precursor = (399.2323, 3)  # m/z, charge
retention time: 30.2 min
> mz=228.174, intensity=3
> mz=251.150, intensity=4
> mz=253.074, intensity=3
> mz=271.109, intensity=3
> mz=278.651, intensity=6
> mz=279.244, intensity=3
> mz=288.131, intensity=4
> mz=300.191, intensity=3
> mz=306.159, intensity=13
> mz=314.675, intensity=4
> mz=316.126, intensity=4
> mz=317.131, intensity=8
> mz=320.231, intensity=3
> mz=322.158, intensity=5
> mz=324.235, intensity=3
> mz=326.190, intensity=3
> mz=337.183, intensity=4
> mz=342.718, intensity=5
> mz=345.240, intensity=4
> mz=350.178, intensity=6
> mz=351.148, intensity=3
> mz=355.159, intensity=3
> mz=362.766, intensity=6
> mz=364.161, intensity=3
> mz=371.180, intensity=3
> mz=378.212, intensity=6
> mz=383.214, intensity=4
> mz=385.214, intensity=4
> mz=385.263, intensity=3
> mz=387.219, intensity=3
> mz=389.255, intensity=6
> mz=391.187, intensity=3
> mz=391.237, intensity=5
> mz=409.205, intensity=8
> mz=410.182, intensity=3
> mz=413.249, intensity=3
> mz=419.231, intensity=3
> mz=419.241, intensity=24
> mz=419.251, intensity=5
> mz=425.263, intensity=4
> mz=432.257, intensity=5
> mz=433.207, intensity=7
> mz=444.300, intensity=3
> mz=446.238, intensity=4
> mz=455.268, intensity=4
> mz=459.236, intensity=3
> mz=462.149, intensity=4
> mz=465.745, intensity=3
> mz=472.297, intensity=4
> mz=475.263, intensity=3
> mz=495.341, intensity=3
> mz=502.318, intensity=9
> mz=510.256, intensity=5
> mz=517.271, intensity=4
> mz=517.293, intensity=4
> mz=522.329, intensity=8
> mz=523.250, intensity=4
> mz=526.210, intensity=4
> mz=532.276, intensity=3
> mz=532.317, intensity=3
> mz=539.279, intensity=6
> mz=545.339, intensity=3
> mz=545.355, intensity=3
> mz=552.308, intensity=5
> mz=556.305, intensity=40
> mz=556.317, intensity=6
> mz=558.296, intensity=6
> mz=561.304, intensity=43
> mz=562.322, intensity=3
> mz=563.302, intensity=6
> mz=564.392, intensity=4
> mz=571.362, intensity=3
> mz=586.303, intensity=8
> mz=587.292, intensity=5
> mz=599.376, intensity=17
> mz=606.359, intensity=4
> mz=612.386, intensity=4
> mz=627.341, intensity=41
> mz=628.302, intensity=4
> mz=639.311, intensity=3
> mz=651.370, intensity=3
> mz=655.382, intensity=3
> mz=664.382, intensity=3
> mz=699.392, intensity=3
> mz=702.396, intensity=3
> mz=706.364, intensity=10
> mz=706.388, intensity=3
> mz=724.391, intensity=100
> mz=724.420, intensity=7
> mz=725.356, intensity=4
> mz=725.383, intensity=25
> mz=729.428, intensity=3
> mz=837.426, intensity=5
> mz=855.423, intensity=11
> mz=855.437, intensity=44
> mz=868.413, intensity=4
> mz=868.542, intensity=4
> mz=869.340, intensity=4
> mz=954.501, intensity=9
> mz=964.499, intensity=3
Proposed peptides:
  KIVMPAHLMR: 99%
Modifications: none
Monoisotopic mass: 1194.6729 Da
Mass error: +1.8 ppm
Cleavages seen: 7 of 9
Fragment annotation:
mz,ion
306.16,y2 +MR
419.24,y3 +L
556.31,y4 +H
278.65,y4(2+)
627.34,y5 +A
724.39,y6 +P
855.44,y7 +M
954.50,y8 +V
472.30,b4
539.28,y4-NH3
324.24,b3-NH3
455.27,b4-NH3
444.30,a4

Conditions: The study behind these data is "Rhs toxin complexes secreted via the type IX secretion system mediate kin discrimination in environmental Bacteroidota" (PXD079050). Sample species: Chryseobacterium nematophagum. Sample details: material: culture supernatant (secreted proteins); time: overnight culture; extract: TCA precipitation. The sample was digested using trypsin. Note that the instrument was timsTOF HT.